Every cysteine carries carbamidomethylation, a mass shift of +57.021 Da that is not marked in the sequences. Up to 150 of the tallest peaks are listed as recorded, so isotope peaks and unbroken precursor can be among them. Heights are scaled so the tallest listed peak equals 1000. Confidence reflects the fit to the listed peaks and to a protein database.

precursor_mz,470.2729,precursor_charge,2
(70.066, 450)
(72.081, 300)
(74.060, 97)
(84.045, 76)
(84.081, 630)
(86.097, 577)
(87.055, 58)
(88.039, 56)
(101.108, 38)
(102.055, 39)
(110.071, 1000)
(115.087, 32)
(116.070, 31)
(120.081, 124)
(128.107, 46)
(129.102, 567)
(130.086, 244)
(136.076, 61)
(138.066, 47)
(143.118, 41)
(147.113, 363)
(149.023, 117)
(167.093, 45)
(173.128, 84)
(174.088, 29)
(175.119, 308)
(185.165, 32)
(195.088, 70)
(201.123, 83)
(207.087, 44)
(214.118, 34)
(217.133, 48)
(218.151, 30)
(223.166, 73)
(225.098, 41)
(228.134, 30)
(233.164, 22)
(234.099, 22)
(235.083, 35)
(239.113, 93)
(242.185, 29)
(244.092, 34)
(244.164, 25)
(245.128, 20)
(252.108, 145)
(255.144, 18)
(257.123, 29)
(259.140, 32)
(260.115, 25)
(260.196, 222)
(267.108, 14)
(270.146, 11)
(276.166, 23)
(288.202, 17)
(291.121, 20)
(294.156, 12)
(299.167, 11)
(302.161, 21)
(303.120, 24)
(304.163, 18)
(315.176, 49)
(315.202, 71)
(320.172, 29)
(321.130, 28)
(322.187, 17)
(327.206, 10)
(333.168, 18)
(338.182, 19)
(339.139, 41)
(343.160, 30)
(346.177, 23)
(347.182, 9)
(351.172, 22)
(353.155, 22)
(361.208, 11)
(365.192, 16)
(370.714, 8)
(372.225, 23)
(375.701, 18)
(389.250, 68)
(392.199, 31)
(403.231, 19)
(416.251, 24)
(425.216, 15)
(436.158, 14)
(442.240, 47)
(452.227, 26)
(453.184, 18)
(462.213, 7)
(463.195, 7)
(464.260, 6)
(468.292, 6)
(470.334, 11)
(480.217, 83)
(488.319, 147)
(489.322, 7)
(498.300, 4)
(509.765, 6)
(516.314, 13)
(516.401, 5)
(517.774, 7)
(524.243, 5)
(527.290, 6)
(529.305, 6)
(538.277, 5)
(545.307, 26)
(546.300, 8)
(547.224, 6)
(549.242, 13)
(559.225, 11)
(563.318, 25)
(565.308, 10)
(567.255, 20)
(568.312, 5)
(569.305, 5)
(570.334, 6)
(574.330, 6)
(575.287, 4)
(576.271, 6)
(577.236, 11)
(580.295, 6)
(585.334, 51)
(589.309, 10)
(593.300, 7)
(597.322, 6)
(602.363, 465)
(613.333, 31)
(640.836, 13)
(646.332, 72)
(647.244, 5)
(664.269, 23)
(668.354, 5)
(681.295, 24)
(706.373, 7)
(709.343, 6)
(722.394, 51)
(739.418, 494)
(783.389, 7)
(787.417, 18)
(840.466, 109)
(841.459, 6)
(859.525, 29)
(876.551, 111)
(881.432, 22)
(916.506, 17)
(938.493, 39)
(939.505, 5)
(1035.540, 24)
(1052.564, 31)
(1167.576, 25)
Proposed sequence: VTHNVLTR (99%)
Modifications: none | Mass error: +1.6 ppm | Backbone bonds with an ion: 7 of 7 | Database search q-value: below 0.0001 | Precursor neutral mass: 938.531 Da | Order not shown by the fragments: none
Explained peaks:
m/z 72.081: Imm-V
m/z 74.060: Imm-T
m/z 86.097: Imm-L/I
m/z 87.055: Imm-N
m/z 110.071: Imm-H
m/z 173.128: a2
m/z 175.119: y1
m/z 201.123: b2
m/z 214.118: internal-NV
m/z 239.113: internal-TH
m/z 252.108: internal-HN
m/z 259.140: y2-NH3
m/z 276.166: y2
m/z 320.172: b3-H2O
m/z 338.182: b3
m/z 353.155: internal-THN
m/z 361.208: y6-H2O++
m/z 372.225: y3-NH3
m/z 389.250: y3
m/z 452.227: b4
m/z 464.260: internal-HNVL
m/z 488.319: y4
m/z 489.322: y4 13C
m/z 585.334: y5-NH3
m/z 602.363: y5
m/z 722.394: y6-NH3
m/z 739.418: y6
m/z 840.466: y7

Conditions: Species: Schistosoma mansoni. The sample was digested using trypsin.